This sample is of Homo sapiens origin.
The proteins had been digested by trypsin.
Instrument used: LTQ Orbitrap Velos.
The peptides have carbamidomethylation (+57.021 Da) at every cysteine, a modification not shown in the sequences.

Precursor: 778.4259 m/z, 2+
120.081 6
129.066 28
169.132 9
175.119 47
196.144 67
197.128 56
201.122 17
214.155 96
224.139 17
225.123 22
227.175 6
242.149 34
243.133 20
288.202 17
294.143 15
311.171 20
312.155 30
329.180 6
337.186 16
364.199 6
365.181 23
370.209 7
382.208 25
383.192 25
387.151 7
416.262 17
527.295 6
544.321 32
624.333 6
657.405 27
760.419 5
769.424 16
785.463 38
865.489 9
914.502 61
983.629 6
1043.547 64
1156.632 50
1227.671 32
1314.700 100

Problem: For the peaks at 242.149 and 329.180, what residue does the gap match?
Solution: The peaks are 87.031 apart, matching serine (S) with residue mass 87.032.

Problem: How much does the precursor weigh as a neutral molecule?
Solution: Taking the proton mass 1.00728 off the m/z and then multiplying by 2 gives 1554.837 Da.

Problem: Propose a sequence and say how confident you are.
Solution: QISALEEQLQQIR
Confidence: confident, 99%

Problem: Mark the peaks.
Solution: 175.119 y1, 201.122 int IS, 214.155 a2, 224.139 b2-18, 225.123 b2-17, 242.149 b2, 243.133 int LE, 288.202 y2, 311.171 b3-18, 312.155 b3-17, 329.180 b3, 370.209 int QLQ, 382.208 b4-18, 383.192 b4-17, 387.151 int EEQ, 416.262 y3, 527.295 y4-17, 544.321 y4, 624.333 b6-18, 657.405 y5, 769.424 precursor-18^2, 785.463 y6, 914.502 y7, 1043.547 y8, 1156.632 y9, 1227.671 y10, 1314.700 y11

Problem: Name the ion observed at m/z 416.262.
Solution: The annotation at m/z 416.262 is y3, which stands for the last 3 residues (QIR), charge 1+.

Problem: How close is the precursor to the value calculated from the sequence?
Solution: Using the theoretical m/z of 778.4256, one obtains an error of +0.4 ppm.

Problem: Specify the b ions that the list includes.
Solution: b2 and b3.

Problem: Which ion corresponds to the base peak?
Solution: It is y11 at m/z 1314.700: the last 11 residues (SALEEQLQQIR), charge 1+.